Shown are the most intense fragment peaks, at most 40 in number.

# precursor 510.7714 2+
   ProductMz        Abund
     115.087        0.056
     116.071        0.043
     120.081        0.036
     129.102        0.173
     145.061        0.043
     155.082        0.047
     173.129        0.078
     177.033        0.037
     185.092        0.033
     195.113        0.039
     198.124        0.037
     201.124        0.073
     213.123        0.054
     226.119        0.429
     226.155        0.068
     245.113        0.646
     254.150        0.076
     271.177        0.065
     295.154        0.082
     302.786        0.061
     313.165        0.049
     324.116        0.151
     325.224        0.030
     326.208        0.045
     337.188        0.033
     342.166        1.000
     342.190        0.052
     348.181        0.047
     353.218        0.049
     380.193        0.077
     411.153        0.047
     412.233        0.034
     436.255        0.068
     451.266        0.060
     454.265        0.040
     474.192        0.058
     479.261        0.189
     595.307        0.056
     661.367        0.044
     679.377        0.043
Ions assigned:
internal PG	155.08
a2	173.13
internal PP	195.11
internal PQ-28	198.12
b2	201.12
internal PQ	226.12
y2	245.11
internal PGV	254.15
y3	342.17
internal PQPG	380.19
internal PQPGV	479.26
y6	595.31
b7-18	661.37
b7	679.38
Candidate peptides:
- VTPQPGVPPE	0.60
Measured neutral mass: 1019.528 Da

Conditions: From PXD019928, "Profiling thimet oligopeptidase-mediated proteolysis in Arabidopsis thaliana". The material is from Arabidopsis thaliana. Conditions of this sample: strain: Col-0; material: leaf (rosette); time: 6 weeks; extract: TCA/acetone extract, SCX peptide enrichment. Protease for the digest: trypsin. The experiment used Q Exactive HF-X as its mass spectrometer.